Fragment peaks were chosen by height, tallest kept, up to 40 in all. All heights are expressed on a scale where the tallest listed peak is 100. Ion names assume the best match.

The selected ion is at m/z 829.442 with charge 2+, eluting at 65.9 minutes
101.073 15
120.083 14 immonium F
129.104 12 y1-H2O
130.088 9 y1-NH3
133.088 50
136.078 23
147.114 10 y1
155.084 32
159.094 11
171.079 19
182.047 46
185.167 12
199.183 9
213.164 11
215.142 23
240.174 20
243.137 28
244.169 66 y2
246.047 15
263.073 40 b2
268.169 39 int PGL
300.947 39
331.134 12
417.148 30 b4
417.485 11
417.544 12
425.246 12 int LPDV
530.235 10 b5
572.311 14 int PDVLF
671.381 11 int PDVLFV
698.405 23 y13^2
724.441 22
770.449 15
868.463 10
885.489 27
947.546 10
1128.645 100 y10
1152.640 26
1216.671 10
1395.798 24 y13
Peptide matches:
  DM[+15.9949]PGLPDVLFVVDPK - 90%
Chemical formula: C76H120N16O23S
Share of listed intensity explained: 45%
Neutral mass: 1656.869 Da
Order taken from the database: D1-M2, P3-G4, P6-D13

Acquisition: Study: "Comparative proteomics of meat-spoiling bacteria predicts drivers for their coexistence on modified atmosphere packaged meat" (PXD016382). Digestion enzyme: trypsin. Spectra were acquired by HCD fragmentation; the instrument was Q Exactive HF-X.